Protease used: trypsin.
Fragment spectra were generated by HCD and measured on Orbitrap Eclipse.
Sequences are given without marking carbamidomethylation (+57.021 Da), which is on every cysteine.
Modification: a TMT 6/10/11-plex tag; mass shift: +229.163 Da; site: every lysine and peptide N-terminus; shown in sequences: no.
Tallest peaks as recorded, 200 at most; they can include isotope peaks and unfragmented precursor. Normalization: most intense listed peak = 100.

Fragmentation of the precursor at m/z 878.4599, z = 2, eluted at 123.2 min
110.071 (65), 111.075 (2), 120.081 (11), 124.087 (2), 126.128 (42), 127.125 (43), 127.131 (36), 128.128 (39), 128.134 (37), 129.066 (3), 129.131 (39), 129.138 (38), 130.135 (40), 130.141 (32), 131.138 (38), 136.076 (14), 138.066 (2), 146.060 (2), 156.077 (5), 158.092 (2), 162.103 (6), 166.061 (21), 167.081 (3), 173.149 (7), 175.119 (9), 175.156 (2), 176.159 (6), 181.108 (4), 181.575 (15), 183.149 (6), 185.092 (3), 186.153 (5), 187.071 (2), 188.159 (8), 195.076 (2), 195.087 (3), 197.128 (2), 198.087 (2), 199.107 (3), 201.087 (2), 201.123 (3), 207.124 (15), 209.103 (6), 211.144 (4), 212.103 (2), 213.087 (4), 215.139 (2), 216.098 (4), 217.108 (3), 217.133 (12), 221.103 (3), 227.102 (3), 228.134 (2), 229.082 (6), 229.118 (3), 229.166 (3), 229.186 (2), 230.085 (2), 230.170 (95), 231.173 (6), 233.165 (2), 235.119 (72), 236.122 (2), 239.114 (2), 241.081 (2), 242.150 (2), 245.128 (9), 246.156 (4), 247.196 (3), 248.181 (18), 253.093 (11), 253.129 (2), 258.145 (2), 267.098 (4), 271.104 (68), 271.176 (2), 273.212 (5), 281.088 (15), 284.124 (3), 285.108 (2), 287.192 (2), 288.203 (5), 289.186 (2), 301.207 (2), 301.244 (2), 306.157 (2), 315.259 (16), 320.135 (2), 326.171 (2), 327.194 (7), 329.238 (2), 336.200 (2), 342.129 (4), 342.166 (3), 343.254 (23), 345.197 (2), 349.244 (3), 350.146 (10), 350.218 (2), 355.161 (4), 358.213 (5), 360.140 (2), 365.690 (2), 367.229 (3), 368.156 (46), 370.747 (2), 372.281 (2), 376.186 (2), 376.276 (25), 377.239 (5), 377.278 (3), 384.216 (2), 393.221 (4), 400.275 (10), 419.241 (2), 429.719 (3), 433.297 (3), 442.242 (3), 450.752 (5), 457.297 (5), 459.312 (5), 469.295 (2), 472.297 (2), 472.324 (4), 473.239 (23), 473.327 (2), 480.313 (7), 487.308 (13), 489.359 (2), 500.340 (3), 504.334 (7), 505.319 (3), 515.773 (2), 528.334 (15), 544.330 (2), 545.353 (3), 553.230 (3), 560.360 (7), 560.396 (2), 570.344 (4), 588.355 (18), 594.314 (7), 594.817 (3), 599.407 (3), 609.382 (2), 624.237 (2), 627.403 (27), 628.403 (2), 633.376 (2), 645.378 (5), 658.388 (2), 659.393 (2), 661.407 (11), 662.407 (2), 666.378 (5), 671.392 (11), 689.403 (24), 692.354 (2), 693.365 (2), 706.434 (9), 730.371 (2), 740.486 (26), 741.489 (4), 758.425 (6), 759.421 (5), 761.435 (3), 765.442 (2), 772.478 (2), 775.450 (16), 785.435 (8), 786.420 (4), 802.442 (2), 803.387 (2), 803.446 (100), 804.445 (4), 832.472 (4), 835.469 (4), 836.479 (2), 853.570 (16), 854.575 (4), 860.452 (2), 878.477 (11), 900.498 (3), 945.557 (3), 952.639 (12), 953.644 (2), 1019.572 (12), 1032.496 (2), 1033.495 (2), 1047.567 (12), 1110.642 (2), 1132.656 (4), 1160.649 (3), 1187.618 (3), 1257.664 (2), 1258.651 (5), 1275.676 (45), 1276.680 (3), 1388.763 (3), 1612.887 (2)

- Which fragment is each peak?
  y2 +HD (271.104), y3 +P (368.156), b1 +I (343.254), b2 +G (400.275), b3 +S (487.308), b4 +T (588.355), b5 +T (689.403), b6 +N (803.446), b7 +P (900.498), b8 +F (1047.567), b9 +L (1160.649), b10 +D (1275.676), b11 +I (1388.763), y2-H2O (253.093), y3-H2O (350.146), b3-H2O (469.295), b4-H2O (570.344), b5-H2O (671.392), b6-H2O (785.435), b6-NH3 (786.420), b10-H2O (1257.664), b10-NH3 (1258.651), a1 (315.259), a2 (372.281), a3 (459.312), a4 (560.360), a5 (661.407), a6 (775.450), a8 (1019.572), a9 (1132.656), internal-IP-CO (183.149), internal-TN-H2O (198.087), internal-LD-CO (201.123), internal-PH-CO (207.124), internal-IP (211.144), internal-NP (212.103), internal-TN (216.098), internal-PF-CO (217.133), internal-LD (229.118), internal-PH (235.119), internal-PF (245.128), internal-DIP (326.171), internal-PFL (358.213), internal-FLD (376.186), internal-PFLD (473.239), H immonium (110.071), F immonium (120.081), intact tag (230.170), tag reporter (126.128), tag reporter (127.125), tag reporter (127.131), tag reporter (128.128), tag reporter (128.134), tag reporter (129.131), tag reporter (129.138), tag reporter (130.135), tag reporter (130.141), tag reporter (131.138), H immonium iso1 (111.075), intact tag iso1 (231.173), internal-PH iso1 (236.122), a5 iso1 (662.407), b6 iso1 (804.445), b10 iso1 (1276.680)

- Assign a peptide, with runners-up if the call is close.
  IGSTTNPFLDIPHD
Posterior probability: 99%

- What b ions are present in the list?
  b1, b2, b3, b4, b5, b6, b7, b8, b9, b10 and b11.

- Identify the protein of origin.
  PH and SEC7 domain-containing protein 3 (Psd3, Q2PFD7), residues 757 to 770.

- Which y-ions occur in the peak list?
  y2 and y3.